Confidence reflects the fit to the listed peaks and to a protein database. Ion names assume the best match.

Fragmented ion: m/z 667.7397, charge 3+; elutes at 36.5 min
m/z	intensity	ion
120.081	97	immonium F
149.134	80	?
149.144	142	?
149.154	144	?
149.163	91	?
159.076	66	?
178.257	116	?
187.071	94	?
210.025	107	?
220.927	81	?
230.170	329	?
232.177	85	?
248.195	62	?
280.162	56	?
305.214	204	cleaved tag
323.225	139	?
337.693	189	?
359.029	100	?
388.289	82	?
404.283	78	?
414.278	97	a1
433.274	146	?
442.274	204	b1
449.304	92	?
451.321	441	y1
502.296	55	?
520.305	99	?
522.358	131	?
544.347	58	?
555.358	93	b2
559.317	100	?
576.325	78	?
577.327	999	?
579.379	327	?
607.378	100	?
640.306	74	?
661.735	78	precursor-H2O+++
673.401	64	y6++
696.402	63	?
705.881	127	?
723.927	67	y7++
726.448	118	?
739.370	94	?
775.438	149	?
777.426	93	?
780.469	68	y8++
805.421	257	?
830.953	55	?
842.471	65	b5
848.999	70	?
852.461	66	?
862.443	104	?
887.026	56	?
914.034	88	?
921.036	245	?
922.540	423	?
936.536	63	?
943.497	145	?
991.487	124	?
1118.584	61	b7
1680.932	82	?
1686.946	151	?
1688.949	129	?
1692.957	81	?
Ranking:
1. [TMTpro]-HLTGEFEK[TMTpro]K[TMTpro]: high, 99%
Theoretical neutral mass: 2000.1876 Da
Precursor error: +4.8 ppm
Share of listed intensity explained: 18%
Bond coverage: 6 of 8
Residues the ladder does not order: G4-E5, F6-E7

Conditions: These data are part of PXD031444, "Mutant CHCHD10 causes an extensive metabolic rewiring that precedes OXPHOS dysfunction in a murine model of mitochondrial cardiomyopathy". Taxonomy: Mus musculus. The sample: material: heart. The sample was digested using trypsin. The instrument in this experiment was Orbitrap Fusion Lumos; ions were fragmented by HCD.